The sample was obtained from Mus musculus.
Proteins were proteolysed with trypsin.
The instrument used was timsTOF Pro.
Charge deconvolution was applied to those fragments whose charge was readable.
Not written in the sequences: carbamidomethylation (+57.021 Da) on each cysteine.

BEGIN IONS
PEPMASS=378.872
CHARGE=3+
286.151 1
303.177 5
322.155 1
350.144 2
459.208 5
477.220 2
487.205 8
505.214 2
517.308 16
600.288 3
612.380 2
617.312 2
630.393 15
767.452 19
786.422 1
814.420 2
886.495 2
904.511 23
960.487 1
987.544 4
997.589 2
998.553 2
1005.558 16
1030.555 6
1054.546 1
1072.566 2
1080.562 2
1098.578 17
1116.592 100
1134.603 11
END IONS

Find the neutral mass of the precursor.
By the relation M = (m/z − 1.00728) × 3, M is 1133.594 Da.

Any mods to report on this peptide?
Yes. Reportable: hydroxyisobutyrylation on K6.

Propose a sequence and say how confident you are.
ETHHIK(hib)QR
How sure: 90%

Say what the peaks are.
286.151 → y2-NH3
303.177 → y2
350.144 → b3-H2O
477.220 → a4
487.205 → b4-H2O
505.214 → b4
517.308 → y3
600.288 → b5-H2O
612.380 → y4-H2O
630.393 → y4
767.452 → y5
814.420 → b6-H2O
904.511 → y6
960.487 → b7
987.544 → y7-H2O
1005.558 → y7
1134.603 → prec

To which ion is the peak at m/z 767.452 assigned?
That peak, m/z 767.452, is y5: the last 5 residues (HIKQR), charge 1+.

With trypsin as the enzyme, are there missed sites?
No missed sites.

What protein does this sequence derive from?
Peroxisomal bifunctional enzyme (Ehhadh, Q9DBM2), residues 600 to 607.